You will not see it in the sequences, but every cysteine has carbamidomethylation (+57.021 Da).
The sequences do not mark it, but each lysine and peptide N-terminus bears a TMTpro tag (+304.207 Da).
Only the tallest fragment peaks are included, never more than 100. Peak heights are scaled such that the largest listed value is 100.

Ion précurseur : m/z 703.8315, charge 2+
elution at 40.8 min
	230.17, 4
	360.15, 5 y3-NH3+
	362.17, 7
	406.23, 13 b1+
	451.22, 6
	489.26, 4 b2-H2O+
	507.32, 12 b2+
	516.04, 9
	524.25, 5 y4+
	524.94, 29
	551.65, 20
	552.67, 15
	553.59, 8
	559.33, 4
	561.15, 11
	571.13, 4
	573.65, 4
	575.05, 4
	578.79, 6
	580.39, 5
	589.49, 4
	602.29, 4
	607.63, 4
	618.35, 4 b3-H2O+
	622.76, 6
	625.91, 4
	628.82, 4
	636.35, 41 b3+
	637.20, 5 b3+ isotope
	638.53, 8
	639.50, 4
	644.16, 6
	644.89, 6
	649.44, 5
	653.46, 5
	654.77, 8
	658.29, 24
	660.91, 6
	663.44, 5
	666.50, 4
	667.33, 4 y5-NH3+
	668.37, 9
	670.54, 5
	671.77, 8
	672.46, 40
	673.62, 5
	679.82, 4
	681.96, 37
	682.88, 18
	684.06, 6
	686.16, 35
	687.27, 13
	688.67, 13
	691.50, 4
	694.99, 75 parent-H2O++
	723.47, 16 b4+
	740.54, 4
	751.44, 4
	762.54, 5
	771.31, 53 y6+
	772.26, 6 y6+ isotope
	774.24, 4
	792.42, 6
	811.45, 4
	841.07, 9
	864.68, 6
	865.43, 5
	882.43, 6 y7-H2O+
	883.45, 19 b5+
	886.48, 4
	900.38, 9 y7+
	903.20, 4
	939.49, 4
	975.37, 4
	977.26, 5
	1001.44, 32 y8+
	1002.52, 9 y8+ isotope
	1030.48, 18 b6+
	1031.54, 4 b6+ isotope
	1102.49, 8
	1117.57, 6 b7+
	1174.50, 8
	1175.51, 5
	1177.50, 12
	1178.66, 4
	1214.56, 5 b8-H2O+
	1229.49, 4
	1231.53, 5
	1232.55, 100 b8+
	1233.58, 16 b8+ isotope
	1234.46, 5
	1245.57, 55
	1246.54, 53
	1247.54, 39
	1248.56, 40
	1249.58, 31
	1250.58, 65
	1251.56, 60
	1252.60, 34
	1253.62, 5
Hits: {"TTESCFSDR": "99%"}
Chemical formula: C51[13C]7H92N14[15N]2O22S; Theoretical neutral mass: 1405.6468 Da; Cleavages seen: 8 of 8; Observed mass: 1405.648 Da; Termini: one end was not made by the enzyme; Residues the ladder does not order: none

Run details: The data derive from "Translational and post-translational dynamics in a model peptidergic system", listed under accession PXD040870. The biological source of the sample is Rattus norvegicus. Experimental condition: strain: Sprague Dawley; material: supraoptic nucleus (neuronal cell bodies); group: treatments mixed within TMT plex: control and 48 h water deprivation; fraction: 13. Protein digestion was performed with trypsin. Recorded with CID fragmentation (instrument: Orbitrap Fusion Lumos). Expect fragment mass errors of up to 0.5 m/z.